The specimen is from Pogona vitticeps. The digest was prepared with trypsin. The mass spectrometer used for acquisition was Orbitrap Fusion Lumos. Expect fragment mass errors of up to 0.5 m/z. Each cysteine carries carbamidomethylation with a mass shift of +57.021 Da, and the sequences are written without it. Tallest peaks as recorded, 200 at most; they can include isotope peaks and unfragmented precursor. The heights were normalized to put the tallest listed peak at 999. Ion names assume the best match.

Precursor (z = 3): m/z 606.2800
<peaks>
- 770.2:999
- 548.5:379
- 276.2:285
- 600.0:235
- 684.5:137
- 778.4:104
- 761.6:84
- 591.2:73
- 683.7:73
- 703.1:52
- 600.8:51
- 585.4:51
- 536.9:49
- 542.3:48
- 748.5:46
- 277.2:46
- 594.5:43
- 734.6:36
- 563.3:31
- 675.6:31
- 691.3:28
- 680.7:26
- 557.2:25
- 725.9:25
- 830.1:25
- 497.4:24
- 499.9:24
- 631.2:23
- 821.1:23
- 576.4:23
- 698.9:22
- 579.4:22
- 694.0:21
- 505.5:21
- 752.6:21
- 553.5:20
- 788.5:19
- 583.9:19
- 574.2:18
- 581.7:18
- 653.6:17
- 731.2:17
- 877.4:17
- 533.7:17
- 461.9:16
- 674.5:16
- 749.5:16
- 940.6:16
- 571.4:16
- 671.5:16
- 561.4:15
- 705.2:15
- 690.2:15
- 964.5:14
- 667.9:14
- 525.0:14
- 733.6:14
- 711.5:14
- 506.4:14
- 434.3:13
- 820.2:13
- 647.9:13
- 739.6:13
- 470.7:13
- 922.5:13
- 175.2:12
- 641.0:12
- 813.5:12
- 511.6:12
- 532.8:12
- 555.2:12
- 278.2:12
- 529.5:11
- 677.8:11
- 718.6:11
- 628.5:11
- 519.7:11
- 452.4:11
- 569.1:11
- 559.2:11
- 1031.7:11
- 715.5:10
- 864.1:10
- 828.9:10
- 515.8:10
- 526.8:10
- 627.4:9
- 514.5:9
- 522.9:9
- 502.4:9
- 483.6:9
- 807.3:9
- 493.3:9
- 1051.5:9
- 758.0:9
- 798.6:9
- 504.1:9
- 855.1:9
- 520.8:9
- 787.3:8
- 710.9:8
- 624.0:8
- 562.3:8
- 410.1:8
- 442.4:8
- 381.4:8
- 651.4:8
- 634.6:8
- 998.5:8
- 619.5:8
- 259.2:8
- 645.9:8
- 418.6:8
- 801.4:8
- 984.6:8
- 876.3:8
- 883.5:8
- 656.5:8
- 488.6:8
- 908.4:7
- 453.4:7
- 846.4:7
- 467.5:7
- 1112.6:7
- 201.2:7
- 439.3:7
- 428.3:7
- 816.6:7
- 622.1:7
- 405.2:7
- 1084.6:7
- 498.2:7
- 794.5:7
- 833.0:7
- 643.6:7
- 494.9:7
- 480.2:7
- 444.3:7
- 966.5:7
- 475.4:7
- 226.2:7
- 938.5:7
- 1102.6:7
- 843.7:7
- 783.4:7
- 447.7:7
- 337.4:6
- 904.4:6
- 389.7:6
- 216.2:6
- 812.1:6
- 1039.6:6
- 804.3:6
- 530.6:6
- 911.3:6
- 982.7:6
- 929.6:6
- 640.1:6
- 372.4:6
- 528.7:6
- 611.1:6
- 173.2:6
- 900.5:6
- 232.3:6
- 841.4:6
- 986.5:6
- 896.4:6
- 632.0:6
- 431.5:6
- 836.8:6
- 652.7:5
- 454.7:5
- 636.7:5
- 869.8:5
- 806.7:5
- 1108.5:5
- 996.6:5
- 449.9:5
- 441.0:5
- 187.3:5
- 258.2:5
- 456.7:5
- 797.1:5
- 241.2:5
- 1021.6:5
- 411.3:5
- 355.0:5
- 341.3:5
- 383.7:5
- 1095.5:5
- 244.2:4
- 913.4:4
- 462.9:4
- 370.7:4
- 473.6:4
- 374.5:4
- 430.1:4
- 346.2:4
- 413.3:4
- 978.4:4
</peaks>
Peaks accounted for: y5 at 691.3; y6 at 778.4; b15^3+ at 548.5
Peptide matches: {"ENHAKADSSVSQEQMR": 0.99}
Modified residues: none; Monoisotopic mass: 1815.8170 Da; Error: +0.7 ppm; Cleavages seen: 3 of 15; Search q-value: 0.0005; Source protein: Protein kinase C and casein kinase substrate in neurons protein 3 isoform X1 (PACSIN3, A0ABM5F9P9); Protein positions: 192-207; Residues whose order the peaks leave open: E1-V10, Q12-M15